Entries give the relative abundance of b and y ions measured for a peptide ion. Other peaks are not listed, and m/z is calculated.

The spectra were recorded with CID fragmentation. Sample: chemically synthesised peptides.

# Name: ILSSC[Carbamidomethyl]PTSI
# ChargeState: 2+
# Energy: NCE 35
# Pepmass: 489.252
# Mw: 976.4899
219.134 <19> = y2
227.175 <79> = b2
314.207 <10> = b3
320.182 <7> = y3
401.239 <19> = b4
417.234 <100> = y4
561.270 <84> = b5
577.265 <19> = y5
658.323 <7> = b6
664.297 <15> = y6
751.329 <70> = y7
759.371 <27> = b7
846.403 <39> = b8
864.413 <22> = y8
//

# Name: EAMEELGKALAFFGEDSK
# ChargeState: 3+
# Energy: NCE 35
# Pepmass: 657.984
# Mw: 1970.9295
201.087 <1> = b2
234.145 <4> = y2
268.122 <1> = y5²⁺
332.127 <3> = b3
341.656 <6> = y6²⁺
349.172 <5> = y3
415.190 <20> = y7²⁺
444.710 <1> = b8²⁺
450.709 <8> = y8²⁺
461.170 <4> = b4
478.214 <8> = y4
480.229 <7> = b9²⁺
507.251 <6> = y9²⁺
535.236 <100> = y5
536.771 <29> = b10²⁺
542.769 <3> = y10²⁺
572.289 <37> = b11²⁺
590.213 <8> = b5
606.817 <4> = y11²⁺
635.327 <23> = y12²⁺
645.824 <68> = b12²⁺
682.304 <81> = y6
691.869 <13> = y13²⁺
703.297 <11> = b6
719.358 <37> = b13²⁺
747.869 <9> = b14²⁺
756.391 <16> = y14²⁺
760.318 <5> = b7
812.390 <11> = b15²⁺
820.912 <16> = y15²⁺
829.373 <82> = y7
886.432 <18> = y16²⁺
888.413 <3> = b8
900.410 <52> = y8
913.419 <9> = b17²⁺
921.951 <2> = y17²⁺
959.450 <14> = b9
1013.494 <3> = y9
1072.534 <6> = b10
1084.531 <1> = y10
1143.571 <10> = b11
1290.640 <3> = b12
1382.731 <1> = y13
1623.772 <1> = b15
//

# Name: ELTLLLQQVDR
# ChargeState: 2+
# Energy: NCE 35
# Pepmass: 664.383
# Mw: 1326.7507
243.134 <3> = b2
290.146 <19> = y2
344.182 <4> = b3
389.214 <16> = y3
436.253 <2> = y7²⁺
457.266 <8> = b4
492.795 <3> = y8²⁺
517.273 <38> = y4
543.319 <16> = y9²⁺
570.350 <29> = b5
599.861 <3> = y10²⁺
645.331 <77> = y5
683.434 <17> = b6
758.416 <100> = y6
811.492 <13> = b7
871.500 <46> = y7
939.551 <11> = b8
984.584 <14> = y8
1038.619 <19> = b9
1085.631 <13> = y9
1153.646 <9> = b10
1198.715 <1> = y10
//

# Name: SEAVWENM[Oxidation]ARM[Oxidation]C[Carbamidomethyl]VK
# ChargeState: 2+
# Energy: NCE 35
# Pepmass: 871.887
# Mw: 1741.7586
246.181 <3> = y2
288.119 <44> = b3
387.187 <28> = b4
406.212 <23> = y3
464.214 <3> = y7²⁺
521.236 <9> = y8²⁺
553.247 <17> = y4
573.267 <26> = b5
585.757 <13> = y9²⁺
595.767 <9> = b10²⁺
669.284 <18> = b11²⁺
678.797 <51> = y10²⁺
702.309 <28> = b6
709.348 <32> = y5
728.331 <33> = y11²⁺
749.300 <30> = b12²⁺
763.849 <100> = y12²⁺
780.385 <35> = y6
798.834 <58> = b13²⁺
816.352 <11> = b7
828.371 <36> = y13²⁺
927.421 <12> = y7
963.388 <9> = b8
1034.425 <10> = b9
1041.464 <64> = y8
1170.506 <35> = y9
1190.526 <40> = b10
1337.561 <8> = b11
1356.586 <34> = y10
1455.654 <4> = y11
1497.592 <12> = b12
1526.691 <1> = y12
1596.660 <25> = b13
//

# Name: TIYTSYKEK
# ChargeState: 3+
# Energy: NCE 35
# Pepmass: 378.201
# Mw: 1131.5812
138.581 <1> = y2²⁺
202.629 <1> = y3²⁺
215.139 <53> = b2
276.155 <1> = y2
284.160 <1> = y4²⁺
327.676 <2> = y5²⁺
378.200 <1> = y6²⁺
378.202 <1> = b3
404.250 <1> = y3
429.224 <1> = b7²⁺
459.732 <100> = y7²⁺
479.250 <1> = b4
493.745 <1> = b8²⁺
516.274 <38> = y8²⁺
566.282 <1> = b5
567.314 <4> = y4
654.346 <18> = y5
729.345 <1> = b6
755.393 <4> = y6
857.440 <1> = b7
918.457 <1> = y7
//

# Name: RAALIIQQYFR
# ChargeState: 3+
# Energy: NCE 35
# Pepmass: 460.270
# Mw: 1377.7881
175.119 <5> = y1
228.146 <1> = b2
243.129 <2> = y3²⁺
263.179 <4> = b5²⁺
299.183 <1> = b3
307.158 <6> = y4²⁺
319.721 <59> = b6²⁺
322.187 <19> = y2
371.188 <41> = y5²⁺
383.750 <38> = b7²⁺
412.267 <10> = b4
427.730 <34> = y6²⁺
447.780 <33> = b8²⁺
484.272 <1> = y7²⁺
485.251 <37> = y3
525.351 <100> = b5
529.311 <14> = b9²⁺
576.332 <1> = y9²⁺
602.846 <11> = b10²⁺
613.309 <59> = y4
638.435 <32> = b6
741.368 <40> = y5
766.493 <4> = b7
854.452 <4> = y6
894.552 <1> = b8
967.536 <1> = y7
1057.615 <1> = b9
//

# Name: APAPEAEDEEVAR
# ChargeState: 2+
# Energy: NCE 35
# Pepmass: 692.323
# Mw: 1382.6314
240.134 <4> = b3
246.156 <1> = y2
337.187 <1> = b4
345.224 <2> = y3
459.712 <1> = y8²⁺
466.230 <2> = b5
474.267 <3> = y4
524.233 <1> = y9²⁺
537.267 <2> = b6
572.759 <100> = y10²⁺
603.310 <9> = y5
608.278 <30> = y11²⁺
656.804 <11> = y12²⁺
666.309 <2> = b7
718.337 <8> = y6
781.336 <4> = b8
847.379 <10> = y7
910.379 <1> = b9
918.416 <18> = y8
1039.422 <1> = b10
1047.459 <6> = y9
1138.490 <1> = b11
1144.512 <41> = y10
1209.527 <1> = b12
1215.549 <12> = y11
//

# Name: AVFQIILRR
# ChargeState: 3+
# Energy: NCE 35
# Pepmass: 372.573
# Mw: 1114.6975
166.114 <1> = y2²⁺
171.113 <42> = b2
175.119 <1> = y1
222.656 <1> = y3²⁺
279.198 <2> = y4²⁺
318.181 <2> = b3
331.220 <1> = y2
335.740 <4> = y5²⁺
399.769 <16> = y6²⁺
444.304 <1> = y3
446.240 <1> = b4
471.300 <1> = b8²⁺
473.303 <100> = y7²⁺
522.837 <8> = y8²⁺
557.388 <1> = y4
559.324 <1> = b5
670.472 <1> = y5
672.408 <1> = b6
785.492 <1> = b7
//

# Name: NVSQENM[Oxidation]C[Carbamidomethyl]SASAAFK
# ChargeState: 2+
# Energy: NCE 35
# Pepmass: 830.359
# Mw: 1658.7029
294.181 <9> = y2
301.151 <1> = b3
341.182 <1> = y7²⁺
365.218 <12> = y3
421.197 <1> = y8²⁺
429.209 <1> = b4
436.255 <8> = y4
494.715 <1> = y9²⁺
523.287 <17> = y5
551.736 <1> = y10²⁺
558.252 <7> = b5
594.325 <7> = y6
616.258 <3> = y11²⁺
672.295 <3> = b6
680.287 <12> = y12²⁺
681.357 <9> = y7
723.803 <100> = y13²⁺
773.337 <6> = y14²⁺
819.330 <4> = b7
841.387 <12> = y8
979.361 <2> = b8
988.423 <9> = y9
1066.393 <2> = b9
1102.466 <26> = y10
1137.430 <4> = b10
1224.462 <3> = b11
1231.508 <20> = y11
1295.499 <6> = b12
1359.567 <6> = y12
1366.536 <9> = b13
1446.599 <12> = y13
1513.605 <5> = b14
//

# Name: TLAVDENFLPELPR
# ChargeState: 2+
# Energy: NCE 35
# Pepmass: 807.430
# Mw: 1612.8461
272.172 <3> = y2
286.176 <1> = b3
385.245 <5> = b4
385.256 <5> = y3
436.255 <1> = y7²⁺
493.277 <1> = y8²⁺
500.271 <1> = b5
514.298 <1> = y4
611.351 <100> = y5
615.312 <1> = y10²⁺
629.314 <3> = b6
664.846 <2> = y11²⁺
700.364 <7> = y12²⁺
724.435 <12> = y6
743.357 <17> = b7
756.906 <1> = y13²⁺
871.504 <8> = y7
890.425 <6> = b8
985.547 <20> = y8
1003.509 <36> = b9
1100.562 <1> = b10
1114.589 <4> = y9
1229.605 <10> = b11
1229.616 <10> = y10
1328.684 <2> = y11
1342.689 <6> = b12
1399.722 <2> = y12
1439.742 <1> = b13
//